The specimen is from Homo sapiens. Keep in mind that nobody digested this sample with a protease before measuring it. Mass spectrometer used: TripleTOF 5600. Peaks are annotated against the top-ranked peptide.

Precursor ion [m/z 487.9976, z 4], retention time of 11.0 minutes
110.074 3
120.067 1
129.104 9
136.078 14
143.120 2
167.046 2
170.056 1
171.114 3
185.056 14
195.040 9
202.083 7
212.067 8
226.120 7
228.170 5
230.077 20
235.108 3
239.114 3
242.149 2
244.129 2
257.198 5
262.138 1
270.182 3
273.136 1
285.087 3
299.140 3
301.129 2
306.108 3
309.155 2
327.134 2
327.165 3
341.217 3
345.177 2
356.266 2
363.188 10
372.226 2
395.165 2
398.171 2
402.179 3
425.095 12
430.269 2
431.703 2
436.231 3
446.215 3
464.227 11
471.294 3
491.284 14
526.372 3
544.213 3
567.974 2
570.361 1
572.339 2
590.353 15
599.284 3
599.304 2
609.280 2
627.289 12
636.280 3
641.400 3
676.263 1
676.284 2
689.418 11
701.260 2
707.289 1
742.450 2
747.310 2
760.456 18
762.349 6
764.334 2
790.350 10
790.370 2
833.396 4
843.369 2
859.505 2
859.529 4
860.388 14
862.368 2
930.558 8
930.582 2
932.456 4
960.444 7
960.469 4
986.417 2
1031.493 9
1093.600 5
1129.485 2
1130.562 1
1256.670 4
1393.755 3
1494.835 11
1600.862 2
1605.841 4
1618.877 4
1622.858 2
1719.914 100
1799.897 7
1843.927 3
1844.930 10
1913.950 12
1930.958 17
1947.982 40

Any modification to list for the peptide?
No, there is none to report.

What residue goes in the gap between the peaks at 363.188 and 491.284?
Observed difference: 128.096. Matching residue: lysine (K). Residue mass: 128.095.

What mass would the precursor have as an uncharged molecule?
1947.961 Da, which is the difference m/z − 1.00728 multiplied by 4.

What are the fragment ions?
- y1 +T, 120.067
- y3 +KD, 363.188
- y4 +K, 491.284
- y5 +V, 590.353
- y6 +V, 689.418
- y7 +A, 760.456
- y8 +V, 859.529
- y8^2+, 430.269
- y9 +A, 930.558
- y11 +YY, 1256.670
- y12 +H, 1393.755
- y14 +QT, 1622.858
- y15 +P, 1719.914
- b2 +DN, 230.077
- b3 +P, 327.134
- y3-H2O, 345.177
- y5-H2O, 572.339
- y7-H2O, 742.450
- y7-NH3^2+, 372.226
- y14-NH3, 1605.841
- b2-H2O, 212.067
- b6-NH3, 676.263
- a2, 202.083
- a3, 299.140
- internal AV-CO, 143.120
- internal AV, 171.114
- internal PQ, 226.120
- internal VK, 228.170
- internal YA, 235.108
- internal TH, 239.114
- internal AVA, 242.149
- internal KD, 244.129
- internal KK, 257.198
- internal VAV, 270.182
- internal HY-CO, 273.136
- internal HY, 301.129
- internal PQT-H2O, 309.155
- internal PQT, 327.165
- internal AVAV, 341.217
- internal VKK, 356.266
- internal YYA, 398.171
- internal THY, 402.179
- internal PQTH, 464.227
- internal VKKD, 471.294
- internal PQTHY, 627.289
- internal PQTHYY, 790.350
- immonium H, 110.074
- immonium Y, 136.078

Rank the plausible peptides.
DNPQTHYYAVAVVKKDT
Match probability: 0.99

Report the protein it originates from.
Serotransferrin (TF, Q29443, Bos taurus), residues 107 to 123.

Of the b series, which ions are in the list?
b2 and b3.